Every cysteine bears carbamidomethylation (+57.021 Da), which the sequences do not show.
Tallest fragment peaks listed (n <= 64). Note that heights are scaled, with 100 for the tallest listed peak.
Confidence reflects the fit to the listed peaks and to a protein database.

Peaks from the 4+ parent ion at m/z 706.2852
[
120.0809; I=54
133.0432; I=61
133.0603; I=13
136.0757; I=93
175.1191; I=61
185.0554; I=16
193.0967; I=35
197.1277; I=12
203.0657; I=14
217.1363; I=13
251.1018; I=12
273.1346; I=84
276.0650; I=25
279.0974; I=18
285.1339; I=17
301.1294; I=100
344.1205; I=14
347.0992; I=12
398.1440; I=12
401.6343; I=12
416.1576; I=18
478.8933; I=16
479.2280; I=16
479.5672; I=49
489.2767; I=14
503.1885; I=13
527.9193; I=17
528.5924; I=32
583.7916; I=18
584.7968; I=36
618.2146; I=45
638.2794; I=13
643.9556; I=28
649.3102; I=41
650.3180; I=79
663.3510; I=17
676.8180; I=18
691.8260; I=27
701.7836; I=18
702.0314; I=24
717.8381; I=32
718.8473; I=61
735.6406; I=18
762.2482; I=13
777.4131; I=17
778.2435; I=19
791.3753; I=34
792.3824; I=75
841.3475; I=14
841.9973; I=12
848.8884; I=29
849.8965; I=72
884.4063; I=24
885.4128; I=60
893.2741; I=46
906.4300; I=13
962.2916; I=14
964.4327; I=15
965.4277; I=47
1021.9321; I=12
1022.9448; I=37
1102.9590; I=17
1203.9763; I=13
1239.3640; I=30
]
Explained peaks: 120.08 -> immonium F, 133.04 -> immonium C(cam), 136.08 -> immonium Y, 175.12 -> y1, 185.06 -> internal-DS-H2O, 203.07 -> internal-DS, 251.10 -> internal-YD-CO, 273.13 -> a2, 276.07 -> internal-DC, 279.10 -> internal-YD, 285.13 -> internal-FH, 301.13 -> b2, 347.10 -> internal-DCA, 398.14 -> b3-H2O, 416.16 -> b3, 479.57 -> y11^3+, 489.28 -> y4, 503.19 -> b4, 528.59 -> y12^3+, 584.80 -> y9^2+, 618.21 -> b5, 643.96 -> y15^3+, 649.31 -> y5, 650.32 -> y10^2+, 701.78 -> precursor-H2O^4+, 702.03 -> precursor-NH3^4+, 718.85 -> y11^2+, 735.64 -> y17^3+, 762.25 -> b12^2+, 778.24 -> b6, 792.38 -> y12^2+, 849.90 -> y13^2+, 885.41 -> y14^2+, 893.27 -> b7, 965.43 -> y15^2+, 1022.94 -> y16^2+, 1102.96 -> y17^2+, 1203.98 -> y19^2+, 1239.36 -> b10
Match: HYDSDCDCADFHMYLSRCNSIR
How sure: very strong, 99%
Elemental formula: C115H168N36O40S4; Calculated mass: 2821.1101 Da; Mass error: +0.6 ppm; Matched intensity: 76%; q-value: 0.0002; Neutral mass: 2821.112 Da

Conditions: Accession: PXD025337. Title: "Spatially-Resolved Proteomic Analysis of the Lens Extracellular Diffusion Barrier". Sample source (organism): Bos taurus. Protein digestion was performed with trypsin. Tandem mass spectra were obtained on Q Exactive Plus by means of HCD fragmentation.